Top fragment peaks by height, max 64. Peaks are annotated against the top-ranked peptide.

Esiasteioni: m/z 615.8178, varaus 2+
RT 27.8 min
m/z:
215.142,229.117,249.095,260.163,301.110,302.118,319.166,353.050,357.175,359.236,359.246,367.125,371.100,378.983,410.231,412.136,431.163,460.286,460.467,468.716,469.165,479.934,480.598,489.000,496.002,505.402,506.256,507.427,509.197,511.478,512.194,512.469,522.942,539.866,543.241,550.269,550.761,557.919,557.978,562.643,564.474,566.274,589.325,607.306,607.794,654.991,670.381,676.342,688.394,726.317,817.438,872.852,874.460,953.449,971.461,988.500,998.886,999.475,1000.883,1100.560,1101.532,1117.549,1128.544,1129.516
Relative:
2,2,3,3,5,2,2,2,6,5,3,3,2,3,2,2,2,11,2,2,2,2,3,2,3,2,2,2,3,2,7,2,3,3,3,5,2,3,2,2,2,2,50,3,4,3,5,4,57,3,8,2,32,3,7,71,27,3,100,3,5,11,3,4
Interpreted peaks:
* 988.500 = y9
* 688.394 = y6
* 589.325 = y5
* 874.460 = y8
* 460.286 = y4
* 1117.549 = y10
* 817.438 = y7
* 357.175 = b3
* 550.269 = y10-H2O++
* 670.381 = y6-H2O
* 359.236 = y3
* 607.306 = parent-NH3++
* 543.241 = b5
* 550.761 = y10-NH3++
* 229.117 = int(EV)
Likeliest peptide: LENGEVETIAR - 99%
Formula: C51H87N15O20
Error: -3.4 ppm
Bond coverage: 8 of 10
Precursor neutral mass: 1229.621 Da

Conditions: Sample organism: Bos taurus. The study compares the proteome of bovine embryos developed in vivo (recovered from superovulated, inseminated donors) with embryos produced in vitro, to assess the maternal contribution to early development. Pools of 4 grade-1 embryos at five stages (4-6 cell, 8-12 cell, morula, compact morula, blastocyst) were analysed by label-free quantitative nanoLC-MS/MS, with 3-4 pools per origin and stage. Cleaved with trypsin. The peptides were measured on timsTOF.